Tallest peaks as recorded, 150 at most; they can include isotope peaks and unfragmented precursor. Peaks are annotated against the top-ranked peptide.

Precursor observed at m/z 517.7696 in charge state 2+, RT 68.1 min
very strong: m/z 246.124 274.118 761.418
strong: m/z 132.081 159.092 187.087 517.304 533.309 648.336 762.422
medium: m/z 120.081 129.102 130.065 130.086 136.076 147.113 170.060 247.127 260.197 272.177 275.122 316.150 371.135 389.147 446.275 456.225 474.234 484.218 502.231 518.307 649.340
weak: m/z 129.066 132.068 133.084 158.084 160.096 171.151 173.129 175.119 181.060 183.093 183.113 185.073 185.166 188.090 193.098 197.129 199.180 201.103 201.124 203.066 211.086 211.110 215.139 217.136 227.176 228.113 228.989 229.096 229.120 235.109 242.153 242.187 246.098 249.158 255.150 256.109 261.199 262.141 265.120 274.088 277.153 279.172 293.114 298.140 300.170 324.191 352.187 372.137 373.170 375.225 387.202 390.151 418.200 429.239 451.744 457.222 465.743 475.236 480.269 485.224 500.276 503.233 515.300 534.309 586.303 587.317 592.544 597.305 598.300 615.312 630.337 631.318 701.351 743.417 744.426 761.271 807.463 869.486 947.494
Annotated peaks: y1 +K 147.113, y2 +L 260.197, y3 +W 446.275, y4 +S 533.309, y5 +D 648.336, y6 +I 761.418, y7 +W 947.494, b2 +SW 274.118, b3 +I 387.202, b4 +D 502.231, y1-H2O 129.102, y1-NH3 130.086, y2-H2O 242.187, y4-H2O 515.300, y7-NH3++ 465.743, b2-H2O 256.109, b4-H2O 484.218, a2 246.124, a4 474.234, int(ID-CO) 201.124, int(DS) 203.066, int(ID) 229.120, int(WI-CO) 272.177, int(IDS-H2O) 298.140, int(WI) 300.170, int(IDS) 316.150, int(DSW-H2O) 371.135, int(DSW) 389.147, Imm-W 159.092, Imm-W M+1 160.096, a2 M+1 247.127, y2 M+1 261.199, b2 M+1 275.122, int(DSW-H2O) M+1 372.137, int(DSW) M+1 390.151, a4 M+1 475.236, b4-H2O M+1 485.224, b4 M+1 503.233, y4 M+1 534.309, y5 M+1 649.340, y6 M+1 762.422
Matches:
* SWIDSWLK - very strong, 99%
Formula: C50H71N11O13; Intensity explained: 65%; Cleavages seen: 7 of 7

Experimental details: Recorded for this sample: organism: Metallosphaera javensis and Candidatus Micrarchaeota ARM-1; material: whole cells; treatment: co-culture with symbiont ARM-1. Cleaved with trypsin. The instrument was Orbitrap Exploris 480, and the fragmentation method was HCD.